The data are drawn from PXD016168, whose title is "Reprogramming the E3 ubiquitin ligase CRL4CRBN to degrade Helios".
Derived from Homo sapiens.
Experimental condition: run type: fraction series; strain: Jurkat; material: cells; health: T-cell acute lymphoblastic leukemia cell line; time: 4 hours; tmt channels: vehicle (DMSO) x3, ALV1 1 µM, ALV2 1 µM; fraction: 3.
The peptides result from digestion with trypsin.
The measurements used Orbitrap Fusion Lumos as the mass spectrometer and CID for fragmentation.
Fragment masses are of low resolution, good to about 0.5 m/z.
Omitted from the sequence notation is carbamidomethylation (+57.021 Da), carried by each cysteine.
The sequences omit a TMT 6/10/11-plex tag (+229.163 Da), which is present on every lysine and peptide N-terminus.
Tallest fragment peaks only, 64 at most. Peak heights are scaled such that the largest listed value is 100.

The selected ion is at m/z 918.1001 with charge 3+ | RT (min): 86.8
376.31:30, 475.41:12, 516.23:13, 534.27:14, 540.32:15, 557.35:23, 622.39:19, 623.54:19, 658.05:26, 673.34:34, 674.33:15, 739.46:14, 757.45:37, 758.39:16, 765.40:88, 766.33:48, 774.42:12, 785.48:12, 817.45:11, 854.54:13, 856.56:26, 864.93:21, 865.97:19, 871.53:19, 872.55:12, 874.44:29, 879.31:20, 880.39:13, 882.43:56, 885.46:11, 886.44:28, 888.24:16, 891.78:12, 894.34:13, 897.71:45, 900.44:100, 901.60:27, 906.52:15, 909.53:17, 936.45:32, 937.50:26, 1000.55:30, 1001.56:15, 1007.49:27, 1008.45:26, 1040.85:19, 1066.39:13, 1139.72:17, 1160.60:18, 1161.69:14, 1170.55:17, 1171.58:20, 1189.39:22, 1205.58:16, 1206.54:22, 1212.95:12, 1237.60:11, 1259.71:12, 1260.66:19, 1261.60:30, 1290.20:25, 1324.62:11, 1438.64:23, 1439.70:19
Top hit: IDVSINECYDGSYAGNPQDIHR (prob. 99%)
Mods: only the fixed ones | Molecular formula: C114[13C]4H179N32[15N]O41S | Calculated monoisotopic mass: 2751.2761 Da | Mass error: +0.8 ppm | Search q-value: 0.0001 | Protein: Polycomb protein SUZ12 (SUZ12, Q15022) | Neutral mass: 2751.278 Da
Annotation:
376.31:30 <?>, 475.41:12 <?>, 516.23:13 <?>, 534.27:14 <?>, 540.32:15 <y4>, 557.35:23 <b3>, 622.39:19 <?>, 623.54:19 <?>, 658.05:26 <y12^2+>, 673.34:34 <?>, 674.33:15 <?>, 739.46:14 <b5-H2O or b11-H2O^2+>, 757.45:37 <b5>, 758.39:16 <b5 isotope>, 765.40:88 <y6>, 766.33:48 <y6 isotope>, 774.42:12 <?>, 785.48:12 <?>, 817.45:11 <?>, 854.54:13 <?>, 856.56:26 <?>, 864.93:21 <?>, 865.97:19 <?>, 871.53:19 <b6>, 872.55:12 <b6 isotope>, 874.44:29 <?>, 879.31:20 <y7>, 880.39:13 <y7 isotope>, 882.43:56 <?>, 885.46:11 <?>, 886.44:28 <?>, 888.24:16 <?>, 891.78:12 <?>, 894.34:13 <?>, 897.71:45 <?>, 900.44:100 <?>, 901.60:27 <?>, 906.52:15 <?>, 909.53:17 <?>, 936.45:32 <y8>, 937.50:26 <?>, 1000.55:30 <b7>, 1001.56:15 <b7 isotope>, 1007.49:27 <y9>, 1008.45:26 <?>, 1040.85:19 <?>, 1066.39:13 <?>, 1139.72:17 <?>, 1160.60:18 <b8>, 1161.69:14 <b8 isotope>, 1170.55:17 <y10>, 1171.58:20 <?>, 1189.39:22 <?>, 1205.58:16 <y21^2+>, 1206.54:22 <?>, 1212.95:12 <?>, 1237.60:11 <?>, 1259.71:12 <?>, 1260.66:19 <?>, 1261.60:30 <?>, 1290.20:25 <?>, 1324.62:11 <?>, 1438.64:23 <b10>, 1439.70:19 <b10 isotope>